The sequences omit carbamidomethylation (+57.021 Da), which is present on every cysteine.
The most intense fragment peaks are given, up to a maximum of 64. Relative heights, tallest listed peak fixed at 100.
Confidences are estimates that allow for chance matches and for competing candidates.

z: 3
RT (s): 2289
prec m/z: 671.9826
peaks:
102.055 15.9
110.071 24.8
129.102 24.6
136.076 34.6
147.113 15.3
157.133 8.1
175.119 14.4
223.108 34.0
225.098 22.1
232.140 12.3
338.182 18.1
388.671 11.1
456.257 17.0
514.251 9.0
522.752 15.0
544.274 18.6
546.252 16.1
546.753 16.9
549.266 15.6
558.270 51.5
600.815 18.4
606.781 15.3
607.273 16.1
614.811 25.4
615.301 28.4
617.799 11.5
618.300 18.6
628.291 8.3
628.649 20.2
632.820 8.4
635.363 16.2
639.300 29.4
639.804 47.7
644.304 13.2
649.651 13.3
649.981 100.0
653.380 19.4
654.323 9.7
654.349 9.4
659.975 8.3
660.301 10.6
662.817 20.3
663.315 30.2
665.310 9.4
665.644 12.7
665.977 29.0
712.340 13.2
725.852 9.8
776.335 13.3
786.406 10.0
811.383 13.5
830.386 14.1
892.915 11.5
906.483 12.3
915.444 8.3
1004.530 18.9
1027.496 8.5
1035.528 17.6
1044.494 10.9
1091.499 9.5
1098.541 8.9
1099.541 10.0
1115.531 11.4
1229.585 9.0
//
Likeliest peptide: QTYGNGETQEGTQSMVKR [high]
Modifications: none; Elemental formula: C81H132N26O32S; Precursor error: +1.9 ppm; Backbone bonds with an ion: 7 of 17; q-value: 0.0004
Ions assigned: Imm-Y at 136.076, parent-H2O^3 at 665.977, y9 at 1035.528, Imm-E at 102.055, y1 at 175.119, y15^2 at 811.383, y8 at 906.483, y16^2 at 892.915, y13^2 at 725.852, y11^2 at 632.820

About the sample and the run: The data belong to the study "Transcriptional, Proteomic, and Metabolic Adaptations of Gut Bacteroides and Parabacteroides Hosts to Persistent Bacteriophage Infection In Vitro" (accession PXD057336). The sample was digested using trypsin. MS instrument: Orbitrap Exploris 480 | fragmentation: HCD.